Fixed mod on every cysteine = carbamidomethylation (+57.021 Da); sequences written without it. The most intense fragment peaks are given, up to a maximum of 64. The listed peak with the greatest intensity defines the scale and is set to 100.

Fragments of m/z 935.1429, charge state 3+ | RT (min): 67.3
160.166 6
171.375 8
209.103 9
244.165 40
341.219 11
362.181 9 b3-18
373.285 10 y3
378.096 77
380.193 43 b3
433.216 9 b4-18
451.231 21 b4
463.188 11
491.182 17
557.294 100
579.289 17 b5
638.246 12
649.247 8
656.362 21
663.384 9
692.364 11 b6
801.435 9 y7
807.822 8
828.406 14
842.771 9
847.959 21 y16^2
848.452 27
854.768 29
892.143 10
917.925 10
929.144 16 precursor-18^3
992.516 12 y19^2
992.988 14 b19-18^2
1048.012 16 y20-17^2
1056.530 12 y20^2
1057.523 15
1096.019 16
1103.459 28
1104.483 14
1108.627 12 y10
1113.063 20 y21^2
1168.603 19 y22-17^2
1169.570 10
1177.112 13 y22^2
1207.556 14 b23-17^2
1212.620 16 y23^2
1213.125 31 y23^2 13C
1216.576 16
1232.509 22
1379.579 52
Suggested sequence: ELHAQLQSSDGTGQSRPPLPSEDLLK (90%)
PTMs: none; Precursor error: -2.8 ppm; Matched intensity: 36%; Bond coverage: 9 of 25; Organism: Homo sapiens; Measured neutral mass: 2802.407 Da

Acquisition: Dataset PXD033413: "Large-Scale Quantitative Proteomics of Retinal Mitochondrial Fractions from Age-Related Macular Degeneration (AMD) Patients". Sample origin: Homo sapiens. Sample details: material: retinal pigment epithelium, organelle-enriched fraction; clinical group: early AMD (Minnesota Grading System stage 2). The sample was digested using trypsin. The instrument in this experiment was Orbitrap Fusion Lumos.